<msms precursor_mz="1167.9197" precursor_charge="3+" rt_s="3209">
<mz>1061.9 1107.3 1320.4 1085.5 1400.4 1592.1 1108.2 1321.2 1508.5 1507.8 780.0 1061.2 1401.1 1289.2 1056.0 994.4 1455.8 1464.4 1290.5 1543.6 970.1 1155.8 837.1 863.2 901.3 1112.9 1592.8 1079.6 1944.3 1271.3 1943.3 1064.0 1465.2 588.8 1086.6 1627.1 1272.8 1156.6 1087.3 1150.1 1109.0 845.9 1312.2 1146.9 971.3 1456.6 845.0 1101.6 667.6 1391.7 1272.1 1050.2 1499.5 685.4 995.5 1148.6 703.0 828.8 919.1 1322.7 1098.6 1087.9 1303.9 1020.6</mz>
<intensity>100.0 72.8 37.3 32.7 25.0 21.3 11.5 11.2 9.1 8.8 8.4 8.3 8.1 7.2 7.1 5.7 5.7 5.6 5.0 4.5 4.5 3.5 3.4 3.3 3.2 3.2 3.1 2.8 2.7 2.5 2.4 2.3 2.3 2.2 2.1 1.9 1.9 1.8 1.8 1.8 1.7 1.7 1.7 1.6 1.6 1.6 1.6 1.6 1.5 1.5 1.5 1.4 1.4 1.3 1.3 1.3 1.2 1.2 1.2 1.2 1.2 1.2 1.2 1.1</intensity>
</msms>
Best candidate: FTAPASQC(cam)PTIDPEWQNPEGVSLSAILFGGRR - 90%
Mods: carbamidomethylation on C8 | Calculated monoisotopic mass: 3500.7147 Da | Backbone bonds with an ion: 14 of 31 | Protein match: Phosphoenolpyruvate carboxykinase [GTP] (pckG, B2URF0) | Location: 394-425 | Species: Akkermansia muciniphila | Observed mass: 3500.737 Da
Annotated peaks:
y11^2 588.8
y15^2 780.0
y16^2 837.1
b8 863.2
y17^2 901.3
y18^2 994.4
b10 1061.2
y29^3 1061.9
b19^2 1085.5
y20^2 1107.3
b12 1289.2
y24^2 1320.4
y25^2 1400.4
y26^2 1464.4
y27^2 1507.8
y28^2 1543.6
y29^2 1592.1

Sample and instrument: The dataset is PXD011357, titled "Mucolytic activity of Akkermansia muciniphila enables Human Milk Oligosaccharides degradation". The sample comes from Akkermansia muciniphila ATCC BAA-835. The proteins underwent trypsin digestion. Instrument and fragmentation method: LTQ Orbitrap, CID. Fragment tolerance: 0.5 m/z.